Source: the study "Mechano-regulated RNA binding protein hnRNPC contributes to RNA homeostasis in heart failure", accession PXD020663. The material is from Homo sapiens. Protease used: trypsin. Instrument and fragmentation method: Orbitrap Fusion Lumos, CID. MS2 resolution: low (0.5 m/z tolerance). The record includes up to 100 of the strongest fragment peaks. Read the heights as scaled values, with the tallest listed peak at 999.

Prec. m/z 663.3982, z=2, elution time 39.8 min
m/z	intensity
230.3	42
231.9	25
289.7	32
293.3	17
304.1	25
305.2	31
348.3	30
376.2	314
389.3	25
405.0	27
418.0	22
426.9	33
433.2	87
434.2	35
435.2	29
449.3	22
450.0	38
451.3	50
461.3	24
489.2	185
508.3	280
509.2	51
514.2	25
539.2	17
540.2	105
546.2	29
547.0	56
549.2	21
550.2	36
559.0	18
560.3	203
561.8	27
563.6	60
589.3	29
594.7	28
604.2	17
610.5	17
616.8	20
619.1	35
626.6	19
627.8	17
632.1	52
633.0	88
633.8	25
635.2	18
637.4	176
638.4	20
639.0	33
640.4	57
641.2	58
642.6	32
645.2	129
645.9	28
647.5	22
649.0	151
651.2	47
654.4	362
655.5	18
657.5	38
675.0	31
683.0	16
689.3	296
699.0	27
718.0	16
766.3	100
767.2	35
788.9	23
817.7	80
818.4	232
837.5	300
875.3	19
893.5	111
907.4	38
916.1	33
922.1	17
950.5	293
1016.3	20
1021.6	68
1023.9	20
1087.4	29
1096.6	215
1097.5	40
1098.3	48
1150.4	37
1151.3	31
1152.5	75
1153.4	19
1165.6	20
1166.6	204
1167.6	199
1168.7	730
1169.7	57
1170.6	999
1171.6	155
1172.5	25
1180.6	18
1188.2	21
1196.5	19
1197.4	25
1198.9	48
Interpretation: [TMTpro]-ALAEEGK[TMTpro] (prob. 98%)
PTMs: a TMTpro tag on the N-terminus and a TMTpro tag on K7
Calculated monoisotopic mass: 1324.7848 Da
Backbone bonds with an ion: 6 of 6
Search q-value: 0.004
Protein: Titin (TTN, Q8WZ42)
Position in protein: 2052-2058
Precursor neutral mass: 1324.782 Da
Ion assignments: 348.3 (a1); 376.2 (b1); 433.2 (y1-18); 451.3 (y1); 461.3 (a2); 489.2 (b2); 508.3 (y2); 509.2 (y2 M+1); 560.3 (b3); 637.4 (y3); 638.4 (y3 M+1); 654.4 (p-18^2); 689.3 (b4); 766.3 (y4); 767.2 (y4 M+1); 818.4 (b5); 837.5 (y5); 950.5 (y6)